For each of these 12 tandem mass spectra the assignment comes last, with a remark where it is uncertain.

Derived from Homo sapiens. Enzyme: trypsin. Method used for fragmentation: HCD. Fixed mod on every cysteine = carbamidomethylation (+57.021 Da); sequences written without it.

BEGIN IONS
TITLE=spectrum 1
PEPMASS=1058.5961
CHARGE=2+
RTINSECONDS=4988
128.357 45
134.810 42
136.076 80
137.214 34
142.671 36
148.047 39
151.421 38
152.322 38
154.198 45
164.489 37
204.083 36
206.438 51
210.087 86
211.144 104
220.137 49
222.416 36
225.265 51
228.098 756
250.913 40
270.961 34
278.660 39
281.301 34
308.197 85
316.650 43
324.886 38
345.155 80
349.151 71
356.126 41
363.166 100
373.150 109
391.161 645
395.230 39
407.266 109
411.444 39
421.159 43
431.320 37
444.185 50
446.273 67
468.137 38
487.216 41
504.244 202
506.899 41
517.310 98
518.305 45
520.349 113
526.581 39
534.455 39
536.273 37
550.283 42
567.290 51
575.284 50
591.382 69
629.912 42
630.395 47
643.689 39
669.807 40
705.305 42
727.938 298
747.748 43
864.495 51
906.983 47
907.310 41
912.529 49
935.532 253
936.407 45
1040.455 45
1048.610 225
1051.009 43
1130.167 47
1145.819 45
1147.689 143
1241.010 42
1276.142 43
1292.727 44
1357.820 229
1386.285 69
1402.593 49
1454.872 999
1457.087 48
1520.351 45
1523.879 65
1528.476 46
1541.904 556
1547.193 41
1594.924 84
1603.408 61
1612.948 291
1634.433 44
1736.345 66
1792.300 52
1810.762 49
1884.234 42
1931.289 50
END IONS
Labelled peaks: 136.076 = imm(Y), 210.087 = b2-H2O, 211.144 = int(PL), 228.098 = b2, 308.197 = int(PPL), 363.166 = a3, 373.150 = b3-H2O, 391.161 = b3, 395.230 = int(SPPL), 407.266 = int(PPLV), 446.273 = y4, 487.216 = b4-NH3, 504.244 = b4, 517.310 = y5, 520.349 = int(PPLVI), 575.284 = b5, 630.395 = y6, 727.938 = y14++, 864.495 = y8, 935.532 = y9, 1048.610 = y10, 1147.689 = y11, 1357.820 = y13, 1454.872 = y14, 1523.879 = y15-H2O, 1541.904 = y15, 1594.924 = y16-H2O, 1612.948 = y16
ID: [Acetyl]-ANYLASPPLVIAYAIAGTIR [99%]
Explained intensity: 67%

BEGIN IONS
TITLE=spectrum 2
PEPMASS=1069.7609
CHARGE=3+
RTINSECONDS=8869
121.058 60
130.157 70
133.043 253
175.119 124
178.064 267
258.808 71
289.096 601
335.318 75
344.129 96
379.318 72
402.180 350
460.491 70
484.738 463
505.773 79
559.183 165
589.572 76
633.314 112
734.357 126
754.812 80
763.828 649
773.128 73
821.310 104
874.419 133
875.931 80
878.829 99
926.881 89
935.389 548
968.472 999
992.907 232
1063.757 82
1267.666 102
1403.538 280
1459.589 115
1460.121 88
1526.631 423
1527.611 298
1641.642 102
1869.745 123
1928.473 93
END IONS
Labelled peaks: 133.043 = a1, 175.119 = y1, 289.096 = b2, 344.129 = int(DPM), 402.180 = b3, 484.738 = y8++, 559.183 = int(PDACD), 633.314 = y5, 734.357 = y6, 754.812 = y13-H2O++, 763.828 = y13++, 926.881 = y16-NH3++, 935.389 = y16++, 968.472 = y8, 992.907 = y17++, 1063.757 = precursor-NH3+++, 1459.589 = y25++, 1526.631 = y13, 1869.745 = y16
ID: CQLCECSGNIDPMDPDACDPHTGQCLR picked at isotope +1 [85%]; or CQLCECSGN[Deamidated]IDPMDPDACDPHTGQCLR [5%]
The extra dalton could be deamidation or an isotope peak.
Explained intensity: 71%

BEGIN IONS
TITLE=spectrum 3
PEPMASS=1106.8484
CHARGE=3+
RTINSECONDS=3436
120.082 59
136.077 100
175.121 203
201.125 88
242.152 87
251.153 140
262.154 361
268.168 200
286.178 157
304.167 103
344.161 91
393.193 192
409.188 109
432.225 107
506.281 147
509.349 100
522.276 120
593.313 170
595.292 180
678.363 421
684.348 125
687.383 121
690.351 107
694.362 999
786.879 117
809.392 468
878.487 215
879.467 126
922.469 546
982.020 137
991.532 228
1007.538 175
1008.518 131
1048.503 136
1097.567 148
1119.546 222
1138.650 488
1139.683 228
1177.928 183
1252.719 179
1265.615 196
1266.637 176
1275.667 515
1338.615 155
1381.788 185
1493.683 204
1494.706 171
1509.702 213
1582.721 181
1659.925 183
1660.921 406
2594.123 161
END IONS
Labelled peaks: 175.121 = y1, 251.153 = b2, 262.154 = y2, 268.168 = int(ALT-H2O), 286.178 = int(ALT), 344.161 = int(GSAQ), 409.188 = y3, 522.276 = y4, 593.313 = y5, 595.292 = b5, 694.362 = b6, 809.392 = b7, 878.487 = y8, 922.469 = b8, 1007.538 = y9, 1048.503 = b10-H2O, 1119.546 = b11-H2O, 1265.615 = b12, 1338.615 = y12, 1494.706 = b15, 1509.702 = y14
ID: LHSQEVDLGSAQGDGLMAGNDSEEALTALM[Oxidation]SR [90%]
Explained intensity: 48%

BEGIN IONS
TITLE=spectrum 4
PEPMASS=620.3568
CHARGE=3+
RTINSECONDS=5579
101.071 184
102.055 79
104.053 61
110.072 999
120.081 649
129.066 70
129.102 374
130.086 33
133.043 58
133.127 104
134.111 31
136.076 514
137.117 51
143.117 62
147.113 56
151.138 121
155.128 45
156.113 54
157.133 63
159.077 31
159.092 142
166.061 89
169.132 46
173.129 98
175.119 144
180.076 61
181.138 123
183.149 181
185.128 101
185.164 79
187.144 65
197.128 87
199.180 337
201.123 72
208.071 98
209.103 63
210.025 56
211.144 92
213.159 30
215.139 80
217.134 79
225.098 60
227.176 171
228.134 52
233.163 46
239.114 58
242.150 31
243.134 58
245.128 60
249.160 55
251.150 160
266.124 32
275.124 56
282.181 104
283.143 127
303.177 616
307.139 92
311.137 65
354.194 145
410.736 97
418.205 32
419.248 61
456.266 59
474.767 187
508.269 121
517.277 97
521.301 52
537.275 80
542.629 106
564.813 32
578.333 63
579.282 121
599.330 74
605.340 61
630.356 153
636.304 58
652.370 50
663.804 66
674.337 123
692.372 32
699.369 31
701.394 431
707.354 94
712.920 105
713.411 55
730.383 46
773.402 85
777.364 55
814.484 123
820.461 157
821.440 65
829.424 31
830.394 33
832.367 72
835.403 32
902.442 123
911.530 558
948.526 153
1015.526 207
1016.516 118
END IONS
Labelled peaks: 101.071 = imm(Q), 102.055 = imm(E), 110.072 = imm(H), 175.119 = y1, 266.124 = int(AGH), 282.181 = int(PLA), 303.177 = y2, 354.194 = b7++, 410.736 = b8++, 418.205 = y3, 456.266 = y8++, 474.767 = b9++, 517.277 = y4, 578.333 = b6, 630.356 = y5, 701.394 = y6, 712.920 = b14-NH3++, 814.484 = y7, 820.461 = b8, 911.530 = y8, 948.526 = b9
ID: KLAAGHELQPLAIVDQR [99%]
Explained intensity: 37%

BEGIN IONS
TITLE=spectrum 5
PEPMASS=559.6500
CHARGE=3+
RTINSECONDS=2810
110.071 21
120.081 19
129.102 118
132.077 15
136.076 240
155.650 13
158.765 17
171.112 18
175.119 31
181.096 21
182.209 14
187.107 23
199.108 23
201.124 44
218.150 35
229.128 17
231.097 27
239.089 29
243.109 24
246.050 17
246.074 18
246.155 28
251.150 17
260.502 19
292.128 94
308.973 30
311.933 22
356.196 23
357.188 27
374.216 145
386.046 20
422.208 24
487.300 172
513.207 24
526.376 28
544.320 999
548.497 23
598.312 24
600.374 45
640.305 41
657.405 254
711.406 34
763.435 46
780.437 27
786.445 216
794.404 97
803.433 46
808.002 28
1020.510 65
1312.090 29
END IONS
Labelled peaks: 129.102 = b2++, 136.076 = imm(Y), 171.112 = b3-NH3++, 175.119 = y1, 229.128 = y2-NH3, 231.097 = int(TE), 246.155 = y2, 292.128 = int(YQ), 357.188 = y3-NH3, 374.216 = y3, 487.300 = y4, 544.320 = y5, 600.374 = b5, 657.405 = y6, 763.435 = b6, 786.445 = y7
ID: KKTELYQELGLQAR [99%]
Explained intensity: 72%

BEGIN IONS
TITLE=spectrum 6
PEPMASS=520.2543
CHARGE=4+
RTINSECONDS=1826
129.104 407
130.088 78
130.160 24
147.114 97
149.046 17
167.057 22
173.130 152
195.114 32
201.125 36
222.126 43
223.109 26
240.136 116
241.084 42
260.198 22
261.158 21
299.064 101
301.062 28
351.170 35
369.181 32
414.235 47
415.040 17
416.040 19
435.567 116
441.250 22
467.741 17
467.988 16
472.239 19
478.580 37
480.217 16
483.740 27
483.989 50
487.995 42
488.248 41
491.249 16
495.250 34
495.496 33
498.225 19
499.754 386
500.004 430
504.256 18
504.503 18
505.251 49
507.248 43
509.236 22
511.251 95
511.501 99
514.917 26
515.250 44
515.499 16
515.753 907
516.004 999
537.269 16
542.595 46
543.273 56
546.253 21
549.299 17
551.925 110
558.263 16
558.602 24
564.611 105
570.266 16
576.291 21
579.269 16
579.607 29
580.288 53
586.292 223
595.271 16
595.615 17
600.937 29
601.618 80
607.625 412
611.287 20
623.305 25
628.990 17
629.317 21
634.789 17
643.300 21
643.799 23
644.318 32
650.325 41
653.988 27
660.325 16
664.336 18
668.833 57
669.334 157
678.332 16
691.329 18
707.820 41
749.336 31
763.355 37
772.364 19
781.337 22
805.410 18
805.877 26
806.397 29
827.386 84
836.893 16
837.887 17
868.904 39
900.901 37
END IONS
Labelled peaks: 129.104 = y1-H2O, 130.088 = y1-NH3, 147.114 = y1, 240.136 = b2-H2O, 260.198 = y2, 369.181 = b3-H2O, 435.567 = y10+++, 478.580 = y11+++, 487.995 = y15++++, 488.248 = y15++++ iso1, 498.225 = b4-H2O, 504.256 = precursor-CH4SO++++, 504.503 = precursor-CH4SO++++ iso1, 515.250 = b12+++, 515.753 = precursor-H2O++++, 516.004 = precursor-NH3++++, 564.611 = y13+++, 607.625 = y14+++, 650.325 = y15+++, 664.336 = y5, 763.355 = b12-H2O++, 772.364 = b12++, 827.386 = b13-H2O++, 837.887 = y13-NH3++, 900.901 = b14-H2O++
ID: EKEEEEQRRAEEQM[Oxidation]LK [99%]
Explained intensity: 51%

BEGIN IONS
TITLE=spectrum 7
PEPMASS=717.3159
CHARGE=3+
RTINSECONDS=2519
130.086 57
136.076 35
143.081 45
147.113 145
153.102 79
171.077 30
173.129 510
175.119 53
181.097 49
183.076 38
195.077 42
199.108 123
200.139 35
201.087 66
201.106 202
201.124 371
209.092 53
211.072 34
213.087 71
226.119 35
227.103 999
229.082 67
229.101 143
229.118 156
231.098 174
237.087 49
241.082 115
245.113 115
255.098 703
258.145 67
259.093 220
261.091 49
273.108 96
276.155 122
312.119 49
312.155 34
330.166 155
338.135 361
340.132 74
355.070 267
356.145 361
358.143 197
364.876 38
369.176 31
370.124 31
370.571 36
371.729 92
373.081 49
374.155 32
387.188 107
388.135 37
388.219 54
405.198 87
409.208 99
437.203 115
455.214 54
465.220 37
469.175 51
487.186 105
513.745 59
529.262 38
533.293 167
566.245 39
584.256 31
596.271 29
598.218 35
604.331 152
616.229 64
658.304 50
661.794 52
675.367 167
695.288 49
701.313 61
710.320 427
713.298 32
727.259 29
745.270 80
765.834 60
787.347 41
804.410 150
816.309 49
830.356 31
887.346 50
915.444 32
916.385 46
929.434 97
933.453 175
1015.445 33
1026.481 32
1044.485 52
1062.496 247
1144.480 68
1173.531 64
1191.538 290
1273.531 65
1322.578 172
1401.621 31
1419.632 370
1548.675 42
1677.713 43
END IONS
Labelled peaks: 130.086 = y1-NH3, 143.081 = int(AA), 147.113 = y1, 173.129 = int(TV-CO), 183.076 = int(EA-H2O), 199.108 = int(EP-CO), 200.139 = int(AK), 201.087 = int(EA), 201.106 = int(PM-CO), 201.124 = int(TV), 209.092 = int(EP-H2O), 213.087 = int(ET-H2O), 227.103 = int(EP), 229.101 = int(PM), 229.118 = int(VE), 231.098 = int(ET), 241.082 = int(EE-H2O), 245.113 = a2, 255.098 = b2-H2O, 258.145 = y2-H2O, 259.093 = int(EE), 261.091 = int(ME), 273.108 = b2, 276.155 = y2, 312.155 = int(ETV-H2O), 330.166 = int(ETV), 340.132 = int(EPM-H2O), 356.145 = b3-H2O, 358.143 = int(EPM), 370.124 = int(EEE-H2O), 374.155 = b3, 387.188 = y3-H2O, 388.135 = int(EEE), 405.198 = y3, 455.214 = b4-H2O, 487.186 = int(EEPM), 533.293 = y4, 584.256 = b5-H2O, 596.271 = y10++, 604.331 = y5, 616.229 = int(PMEEE), 661.794 = y11++, 675.367 = y6, 701.313 = y12-H2O++, 710.320 = y12++, 713.298 = b6-H2O, 745.270 = int(PMEEEE), 765.834 = y13-H2O++, 804.410 = y7, 830.356 = y14-H2O++, 915.444 = y8-H2O, 933.453 = y8, 1044.485 = y9-H2O, 1062.496 = y9, 1173.531 = y10-H2O, 1191.538 = y10, 1322.578 = y11, 1401.621 = y12-H2O, 1419.632 = y12, 1548.675 = y13, 1677.713 = y14
ID: [Acetyl]-TETVEEPMEEEEAAKEEK [99%]
Explained intensity: 78%

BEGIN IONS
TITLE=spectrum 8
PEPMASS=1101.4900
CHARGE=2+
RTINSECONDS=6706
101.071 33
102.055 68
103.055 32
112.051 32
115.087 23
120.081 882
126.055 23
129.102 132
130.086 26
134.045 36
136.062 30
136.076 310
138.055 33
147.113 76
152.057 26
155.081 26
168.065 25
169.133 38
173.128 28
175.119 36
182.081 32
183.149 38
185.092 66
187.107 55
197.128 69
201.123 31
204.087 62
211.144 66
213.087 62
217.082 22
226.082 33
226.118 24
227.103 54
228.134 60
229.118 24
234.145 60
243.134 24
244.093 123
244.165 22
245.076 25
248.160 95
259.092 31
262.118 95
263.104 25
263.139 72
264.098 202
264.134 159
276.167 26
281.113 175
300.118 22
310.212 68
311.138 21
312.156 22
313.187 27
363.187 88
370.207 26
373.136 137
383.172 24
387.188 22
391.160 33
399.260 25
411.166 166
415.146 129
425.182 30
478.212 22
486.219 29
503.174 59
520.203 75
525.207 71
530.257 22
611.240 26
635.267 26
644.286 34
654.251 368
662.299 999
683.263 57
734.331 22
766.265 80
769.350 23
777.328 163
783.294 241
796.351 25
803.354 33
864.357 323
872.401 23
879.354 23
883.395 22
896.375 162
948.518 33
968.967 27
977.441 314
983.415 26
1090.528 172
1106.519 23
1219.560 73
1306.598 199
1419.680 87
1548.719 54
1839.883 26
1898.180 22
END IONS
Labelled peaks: 102.055 = imm(E), 120.081 = imm(F), 129.102 = y1-H2O, 130.086 = y1-NH3, 136.076 = imm(Y), 147.113 = y1, 173.128 = int(LS-CO), 185.092 = int(PS), 201.123 = int(LS), 213.087 = int(DP), 217.082 = int(SE), 226.082 = int(NE-H2O), 243.134 = int(EL), 244.093 = int(NE), 248.160 = y2, 259.092 = int(EE), 262.118 = int(FN), 264.098 = b2, 300.118 = int(SDP), 311.138 = int(YF), 363.187 = y3, 373.136 = int(NEE), 383.172 = a3, 391.160 = int(FNE), 411.166 = b3, 415.146 = int(DPSD), 425.182 = int(YFN), 478.212 = y4, 486.219 = int(NEEL), 520.203 = int(FNEE), 525.207 = b4, 644.286 = y6-H2O, 654.251 = b5, 662.299 = y6, 766.265 = b6-NH3, 777.328 = y7, 783.294 = b6, 864.357 = y8, 879.354 = b7-NH3, 896.375 = b7, 977.441 = y9, 983.415 = b8, 1090.528 = y10, 1219.560 = y11, 1306.598 = y12, 1419.680 = y13, 1548.719 = y14
ID: [Carbamyl]-GYFNEELSEILSDPSDDTK [99%]
Explained intensity: 76%

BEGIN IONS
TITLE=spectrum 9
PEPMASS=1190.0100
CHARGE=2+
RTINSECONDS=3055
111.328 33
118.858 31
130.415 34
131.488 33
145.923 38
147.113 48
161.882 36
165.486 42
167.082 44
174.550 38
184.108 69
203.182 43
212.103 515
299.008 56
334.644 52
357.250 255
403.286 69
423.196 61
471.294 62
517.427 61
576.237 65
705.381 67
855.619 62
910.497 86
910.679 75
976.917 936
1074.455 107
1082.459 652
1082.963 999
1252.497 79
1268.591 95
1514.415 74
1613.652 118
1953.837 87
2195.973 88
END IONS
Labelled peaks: 147.113 = y1, 184.108 = int(PN-CO), 212.103 = int(PN), 357.250 = y3, 471.294 = y4, 705.381 = y6, 976.917 = y17++, 1082.459 = y19++, 1082.963 = y19++ iso1, 1268.591 = y11, 1613.652 = y14
ID: DVPNPNQDDDDDEGFSFNPLK picked at isotope +1 [90%]
Explained intensity: 73%

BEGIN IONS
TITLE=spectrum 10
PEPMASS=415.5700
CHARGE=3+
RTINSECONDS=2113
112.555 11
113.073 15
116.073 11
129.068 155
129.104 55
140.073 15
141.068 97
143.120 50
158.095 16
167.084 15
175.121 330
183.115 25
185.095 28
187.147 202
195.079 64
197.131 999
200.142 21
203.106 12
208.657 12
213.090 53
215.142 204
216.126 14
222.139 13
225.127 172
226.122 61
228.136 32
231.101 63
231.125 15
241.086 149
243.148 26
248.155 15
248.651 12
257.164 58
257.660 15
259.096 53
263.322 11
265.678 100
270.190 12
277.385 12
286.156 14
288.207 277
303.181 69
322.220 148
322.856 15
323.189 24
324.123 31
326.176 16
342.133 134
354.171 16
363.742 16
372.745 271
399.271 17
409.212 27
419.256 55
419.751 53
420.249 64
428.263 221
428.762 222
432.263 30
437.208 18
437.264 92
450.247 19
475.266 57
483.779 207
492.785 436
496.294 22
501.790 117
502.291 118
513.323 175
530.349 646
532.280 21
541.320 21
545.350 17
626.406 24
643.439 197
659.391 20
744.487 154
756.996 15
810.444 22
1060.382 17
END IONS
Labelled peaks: 158.095 = y1-NH3, 175.121 = y1, 200.142 = y3-NH3++, 203.106 = int(ET-CO), 208.657 = y3++, 213.090 = int(ET-H2O), 215.142 = a2, 225.127 = b2-H2O, 228.136 = int(LN), 231.101 = int(ET), 241.086 = int(EE-H2O), 243.148 = int(NK), 257.164 = y4-NH3++, 259.096 = int(EE), 265.678 = y4++, 288.207 = y2, 322.220 = y5++, 354.171 = b3-H2O, 363.742 = y6-H2O++, 372.745 = y6++, 428.263 = y7-H2O++, 428.762 = y7-H2O++ iso1, 437.264 = y7++, 492.785 = y8-H2O++, 501.790 = y8++, 502.291 = y8++ iso1, 513.323 = y4-NH3, 530.349 = y4, 626.406 = y5-NH3, 643.439 = y5, 744.487 = y6
ID: ELEETLNKIR [99%]
Explained intensity: 60%

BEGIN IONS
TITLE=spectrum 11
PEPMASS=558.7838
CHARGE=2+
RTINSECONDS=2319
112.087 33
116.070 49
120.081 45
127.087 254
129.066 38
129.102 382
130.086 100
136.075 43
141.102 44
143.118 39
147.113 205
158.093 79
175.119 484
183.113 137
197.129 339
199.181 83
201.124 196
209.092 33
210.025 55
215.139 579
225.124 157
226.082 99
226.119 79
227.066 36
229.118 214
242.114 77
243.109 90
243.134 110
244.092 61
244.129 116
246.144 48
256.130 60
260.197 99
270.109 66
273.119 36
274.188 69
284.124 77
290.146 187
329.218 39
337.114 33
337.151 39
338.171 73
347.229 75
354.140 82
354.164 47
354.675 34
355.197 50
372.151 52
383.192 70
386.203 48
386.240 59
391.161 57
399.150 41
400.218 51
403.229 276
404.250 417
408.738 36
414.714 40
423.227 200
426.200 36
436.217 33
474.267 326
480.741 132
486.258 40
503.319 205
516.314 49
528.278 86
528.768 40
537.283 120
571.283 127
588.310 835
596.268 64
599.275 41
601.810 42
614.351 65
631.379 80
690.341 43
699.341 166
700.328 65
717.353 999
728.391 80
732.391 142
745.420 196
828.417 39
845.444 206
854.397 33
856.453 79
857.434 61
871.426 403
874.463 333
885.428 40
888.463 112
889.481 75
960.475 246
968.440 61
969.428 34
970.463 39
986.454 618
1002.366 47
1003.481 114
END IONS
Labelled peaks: 112.087 = imm(R-NH3), 129.102 = a1, 158.093 = y1-NH3, 175.119 = y1, 244.129 = a2, 256.130 = b4-H2O++, 273.119 = y2-NH3, 290.146 = y2, 383.192 = b3-NH3, 386.203 = y3-NH3, 400.218 = b3, 403.229 = y3, 414.714 = y7-NH3++, 423.227 = y7++, 474.267 = y4, 480.741 = y8++, 571.283 = y5-NH3, 588.310 = y5, 699.341 = y6-H2O, 700.328 = y6-NH3, 717.353 = y6, 828.417 = y7-NH3, 845.444 = y7, 960.475 = y8
ID: [Carbamyl]-LDKENAIDR [45%]; or [Carbamyl]-LDKENALDR [45%]
Leucine and isoleucine cannot be told apart here.

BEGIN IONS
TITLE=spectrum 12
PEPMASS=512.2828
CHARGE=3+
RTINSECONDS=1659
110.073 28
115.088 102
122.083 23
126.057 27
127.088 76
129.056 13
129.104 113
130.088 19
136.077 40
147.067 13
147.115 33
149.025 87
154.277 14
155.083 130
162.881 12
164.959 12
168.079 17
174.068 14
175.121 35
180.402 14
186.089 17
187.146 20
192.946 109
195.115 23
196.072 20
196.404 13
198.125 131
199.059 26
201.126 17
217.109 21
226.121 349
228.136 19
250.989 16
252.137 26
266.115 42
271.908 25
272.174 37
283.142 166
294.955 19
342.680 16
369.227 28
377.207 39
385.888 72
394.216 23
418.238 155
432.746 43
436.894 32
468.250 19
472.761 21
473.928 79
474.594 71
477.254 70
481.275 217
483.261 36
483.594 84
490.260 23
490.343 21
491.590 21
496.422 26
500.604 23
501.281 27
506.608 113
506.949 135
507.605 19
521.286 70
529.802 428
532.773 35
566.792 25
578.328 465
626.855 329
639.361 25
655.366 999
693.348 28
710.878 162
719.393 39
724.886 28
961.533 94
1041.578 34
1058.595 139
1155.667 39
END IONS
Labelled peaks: 127.088 = int(GP-CO), 155.083 = int(GP), 175.121 = y1, 186.089 = int(QG), 195.115 = int(PP), 198.125 = a2, 226.121 = b2, 252.137 = int(GPP), 266.115 = b3-NH3, 272.174 = y2, 283.142 = b3, 369.227 = y3, 418.238 = y12+++, 432.746 = y8++, 472.761 = y9-NH3++, 477.254 = b5, 481.275 = y9++, 506.608 = precursor-NH3+++, 521.286 = y10-NH3++, 529.802 = y10++, 578.328 = y11++, 626.855 = y12++, 655.366 = y13++, 710.878 = y14-NH3++, 719.393 = y14++, 961.533 = y9, 1041.578 = y10-NH3, 1058.595 = y10
ID: PQGPPPPPQGGRPPR [99%]
Explained intensity: 71%